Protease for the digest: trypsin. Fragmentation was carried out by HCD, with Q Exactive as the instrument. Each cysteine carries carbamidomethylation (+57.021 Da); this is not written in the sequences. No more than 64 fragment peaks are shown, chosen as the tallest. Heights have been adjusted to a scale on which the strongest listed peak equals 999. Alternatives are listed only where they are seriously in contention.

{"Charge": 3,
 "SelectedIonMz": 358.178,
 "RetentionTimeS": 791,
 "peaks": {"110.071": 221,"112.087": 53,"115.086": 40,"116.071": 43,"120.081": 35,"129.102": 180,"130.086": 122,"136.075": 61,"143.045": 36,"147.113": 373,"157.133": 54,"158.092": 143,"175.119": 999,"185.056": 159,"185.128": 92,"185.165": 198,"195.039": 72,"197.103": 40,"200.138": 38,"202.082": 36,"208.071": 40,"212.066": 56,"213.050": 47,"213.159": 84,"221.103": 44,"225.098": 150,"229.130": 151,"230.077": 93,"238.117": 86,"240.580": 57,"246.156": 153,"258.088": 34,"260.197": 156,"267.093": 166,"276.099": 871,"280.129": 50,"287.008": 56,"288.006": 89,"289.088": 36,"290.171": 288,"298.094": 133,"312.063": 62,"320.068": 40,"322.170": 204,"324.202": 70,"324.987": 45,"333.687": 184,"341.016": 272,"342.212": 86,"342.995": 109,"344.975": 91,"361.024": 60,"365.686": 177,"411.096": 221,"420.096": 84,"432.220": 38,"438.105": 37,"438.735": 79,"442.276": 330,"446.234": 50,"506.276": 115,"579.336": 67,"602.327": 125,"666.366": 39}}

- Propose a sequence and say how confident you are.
  DNLSHM[+15.9949]IAR
Chance of being right: 99%

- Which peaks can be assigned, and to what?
  m/z 175.119: y1
m/z 442.276: y4-CH4SO
m/z 290.171: y5-CH4SO^2
m/z 110.071: Imm-H
m/z 322.170: y5^2
m/z 333.687: y6-CH4SO^2
m/z 365.686: y6^2
m/z 246.156: y2
m/z 229.130: y2-NH3
m/z 158.092: y1-NH3
m/z 506.276: y4
m/z 230.077: b2
m/z 342.212: y3-NH3
m/z 579.336: y5-CH4SO
m/z 212.066: b2-H2O
m/z 112.087: Imm-R-NH3
m/z 213.050: b2-NH3
m/z 666.366: y6-CH4SO
m/z 202.082: a2

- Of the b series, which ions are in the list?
  b2.

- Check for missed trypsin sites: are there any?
  No missed cleavages.